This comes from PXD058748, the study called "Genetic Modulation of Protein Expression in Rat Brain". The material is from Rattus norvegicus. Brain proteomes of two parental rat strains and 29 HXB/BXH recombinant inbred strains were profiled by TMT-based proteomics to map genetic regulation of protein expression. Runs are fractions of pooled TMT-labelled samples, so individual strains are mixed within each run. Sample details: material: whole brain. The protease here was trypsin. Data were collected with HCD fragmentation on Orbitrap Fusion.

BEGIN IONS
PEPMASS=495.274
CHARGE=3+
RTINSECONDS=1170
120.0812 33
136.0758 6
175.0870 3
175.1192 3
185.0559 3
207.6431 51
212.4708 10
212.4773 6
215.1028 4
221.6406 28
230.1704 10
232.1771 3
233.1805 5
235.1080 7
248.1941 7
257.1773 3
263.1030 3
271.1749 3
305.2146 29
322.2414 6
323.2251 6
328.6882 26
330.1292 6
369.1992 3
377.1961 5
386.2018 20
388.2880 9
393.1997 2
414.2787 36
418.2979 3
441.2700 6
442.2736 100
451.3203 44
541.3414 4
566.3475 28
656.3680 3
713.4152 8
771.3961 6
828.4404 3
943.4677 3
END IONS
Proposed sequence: (+304.21)-HVDDFDK(+304.21)
How sure: firm
Elemental formula: C54[13C]14H104N12[15N]4O20
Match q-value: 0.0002
Neutral mass: 1482.800 Da
Identified fragments: y1 at 451.3203; y2 at 566.3475; y3 at 713.4152; y4 at 828.4404; y5 at 943.4677; b1 at 442.2736; b1++ at 221.6406; b2 at 541.3414; b2++ at 271.1749; b3 at 656.3680; b3++ at 328.6882; b4 at 771.3961; b4++ at 386.2018; b4-H2O++ at 377.1961; a1 at 414.2787; internal VD at 215.1028; internal DF-CO at 235.1080; internal DF at 263.1030; internal VDD at 330.1292; imm(F) at 120.0812; cleaved tag at 305.2146